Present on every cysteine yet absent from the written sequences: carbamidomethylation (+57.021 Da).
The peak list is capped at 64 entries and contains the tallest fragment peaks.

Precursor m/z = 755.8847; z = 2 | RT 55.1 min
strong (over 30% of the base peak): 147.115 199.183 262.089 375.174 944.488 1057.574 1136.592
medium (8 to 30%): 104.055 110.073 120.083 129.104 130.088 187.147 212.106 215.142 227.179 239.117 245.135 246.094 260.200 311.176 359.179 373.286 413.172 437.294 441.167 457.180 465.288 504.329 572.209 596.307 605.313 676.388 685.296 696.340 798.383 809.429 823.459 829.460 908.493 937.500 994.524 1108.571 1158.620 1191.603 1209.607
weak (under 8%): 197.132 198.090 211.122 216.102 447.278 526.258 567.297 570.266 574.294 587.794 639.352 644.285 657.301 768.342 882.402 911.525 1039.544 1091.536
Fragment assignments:
104.055: immonium M
198.090: b(2)-CH4SO
262.089: b(2)
311.176: b(3)-CH4SO
375.174: b(3)
567.297: y(5)
696.340: y(6)
809.429: y(7)
908.493: y(8)
1039.544: y(9)
1136.592: y(10)
Proposed peptide: M(+15.99)NLPMVIEAYASR
Posterior probability: 99%
Calculated monoisotopic mass: 1509.7320 Da; Matched intensity: 25%; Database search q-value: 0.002; Neutral mass: 1509.755 Da; Specificity: one end was not made by the enzyme; Order not shown by the fragments: M1-N2, A9-R13

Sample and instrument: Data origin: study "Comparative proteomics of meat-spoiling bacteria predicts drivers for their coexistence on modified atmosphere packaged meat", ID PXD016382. Recorded for this sample: material: bacterial cells; medium: meat simulation medium; time: exponential growth phase. Protein digestion was performed with trypsin. Data were collected with HCD fragmentation on Q Exactive HF-X.